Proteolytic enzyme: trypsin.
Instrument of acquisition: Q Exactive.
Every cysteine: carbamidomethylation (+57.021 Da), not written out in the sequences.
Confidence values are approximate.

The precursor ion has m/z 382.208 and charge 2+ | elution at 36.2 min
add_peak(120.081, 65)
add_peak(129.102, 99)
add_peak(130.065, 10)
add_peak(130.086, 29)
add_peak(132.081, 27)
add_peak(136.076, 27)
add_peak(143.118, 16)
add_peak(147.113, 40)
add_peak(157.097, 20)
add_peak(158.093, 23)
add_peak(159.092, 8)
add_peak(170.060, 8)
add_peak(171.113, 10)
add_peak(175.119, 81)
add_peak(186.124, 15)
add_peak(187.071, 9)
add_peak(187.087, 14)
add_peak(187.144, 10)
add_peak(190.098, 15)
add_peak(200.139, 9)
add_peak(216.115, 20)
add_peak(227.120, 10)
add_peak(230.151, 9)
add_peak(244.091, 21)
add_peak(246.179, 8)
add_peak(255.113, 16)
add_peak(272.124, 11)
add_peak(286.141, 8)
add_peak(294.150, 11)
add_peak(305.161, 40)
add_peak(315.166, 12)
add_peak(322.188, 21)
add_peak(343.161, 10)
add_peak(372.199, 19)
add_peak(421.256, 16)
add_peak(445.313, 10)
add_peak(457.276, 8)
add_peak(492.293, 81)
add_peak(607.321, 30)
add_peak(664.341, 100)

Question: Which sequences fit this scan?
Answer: VGDAVFR
Confidence: 0.99

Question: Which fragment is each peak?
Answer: imm F (120.081), a2+ (129.102), AV-CO internal (143.118), b2+ (157.097), y1-NH3+ (158.093), AV internal (171.113), y1+ (175.119), DA internal (187.071), GDA internal (244.091), b3+ (272.124), DAV internal (286.141), y2-NH3+ (305.161), a4+ (315.166), y2+ (322.188), b4+ (343.161), y3+ (421.256), y4+ (492.293), y5+ (607.321), y6+ (664.341)

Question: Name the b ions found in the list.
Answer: b2, b3 and b4.

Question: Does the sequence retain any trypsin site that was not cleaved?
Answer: Missed sites: 0.